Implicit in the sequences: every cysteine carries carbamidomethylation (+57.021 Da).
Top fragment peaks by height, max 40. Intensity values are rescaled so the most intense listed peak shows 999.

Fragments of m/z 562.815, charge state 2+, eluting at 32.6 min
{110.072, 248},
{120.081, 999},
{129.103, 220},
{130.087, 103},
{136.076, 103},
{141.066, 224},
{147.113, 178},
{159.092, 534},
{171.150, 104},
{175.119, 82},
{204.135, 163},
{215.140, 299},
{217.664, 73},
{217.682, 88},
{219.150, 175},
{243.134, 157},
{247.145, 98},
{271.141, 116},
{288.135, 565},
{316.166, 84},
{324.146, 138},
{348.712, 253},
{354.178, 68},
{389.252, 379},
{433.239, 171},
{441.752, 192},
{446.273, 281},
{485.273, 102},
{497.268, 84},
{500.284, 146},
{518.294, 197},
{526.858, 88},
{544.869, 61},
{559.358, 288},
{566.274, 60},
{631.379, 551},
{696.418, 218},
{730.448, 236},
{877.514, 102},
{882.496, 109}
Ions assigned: {"147.113": "y_1 +K", "204.135": "y_2 +G", "446.273": "y_3 +K(+114.04)", "559.358": "y_4 +I", "696.418": "y_5 +H", "348.712": "y_5^2", "882.496": "y_6 +W", "441.752": "y_6^2", "243.134": "b_2 +LE", "566.274": "b_4 +WH", "129.103": "y_1-18", "130.087": "y_1-17", "433.239": "y_6-17^2", "497.268": "y_7-18^2", "215.140": "a_2", "324.146": "internal WH", "110.072": "imm. H", "159.092": "imm. W"}
Likeliest peptide: LEWHIK(+114.04)GK
Conf.: high
Mods: a diglycine remnant of ubiquitin on K6
Formula: C52H81N15O13
Calculated mass: 1123.6138 Da
Matched intensity: 44%
Bonds covered: 6 of 7
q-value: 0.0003
Protein: tRNA (32-2'-O)-methyltransferase regulator THADA (THADA, Q6YHU6)
Residues: 447-454
Protein's organism: Homo sapiens

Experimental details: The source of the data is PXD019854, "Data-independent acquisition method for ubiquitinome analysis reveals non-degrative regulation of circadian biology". In terms of species, the sample is from Homo sapiens. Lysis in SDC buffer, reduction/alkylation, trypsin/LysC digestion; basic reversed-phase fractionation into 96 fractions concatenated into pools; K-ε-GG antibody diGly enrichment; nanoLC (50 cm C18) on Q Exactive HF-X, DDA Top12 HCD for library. Recorded for this sample: strain: U2OS; material: cells; treatment: MG132 (proteasome inhibitor); dose: 10 µM; time: 4 h; medium: DMEM with 10% fetal bovine serum; extract: diGly (K-ε-GG) antibody enrichment; fraction: pool P2. Digestion of the proteins employed trypsin. Tandem mass spectra were obtained by HCD.